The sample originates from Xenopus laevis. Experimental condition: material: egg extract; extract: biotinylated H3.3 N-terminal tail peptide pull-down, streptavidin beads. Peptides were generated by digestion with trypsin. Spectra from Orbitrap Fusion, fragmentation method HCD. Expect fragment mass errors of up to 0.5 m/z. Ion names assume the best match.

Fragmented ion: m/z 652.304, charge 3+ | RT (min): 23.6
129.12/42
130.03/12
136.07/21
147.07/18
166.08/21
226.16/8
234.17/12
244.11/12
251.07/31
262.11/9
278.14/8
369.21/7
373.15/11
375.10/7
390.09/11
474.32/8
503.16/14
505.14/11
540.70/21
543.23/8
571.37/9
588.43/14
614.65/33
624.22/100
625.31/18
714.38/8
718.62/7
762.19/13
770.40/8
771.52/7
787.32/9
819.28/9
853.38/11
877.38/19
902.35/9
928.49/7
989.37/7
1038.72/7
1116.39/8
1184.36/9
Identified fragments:
129.12 y1-H2O
136.07 imm. Y
147.07 y1
244.11 y2-H2O
251.07 b2
262.11 y2
390.09 y3
503.16 y4
588.43 b10-H2O++
614.65 y15+++
714.38 y12++
762.19 y6 or y13-H2O++
877.38 y7
1184.36 y10
Proposed peptide: IHYNKDGSYDMQIQDK, probability 99%
Modified residues: none
Calculated monoisotopic mass: 1953.8891 Da
Explained intensity: 42%
Backbone bonds with an ion: 9 of 15
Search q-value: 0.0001
Neutral mass: 1953.890 Da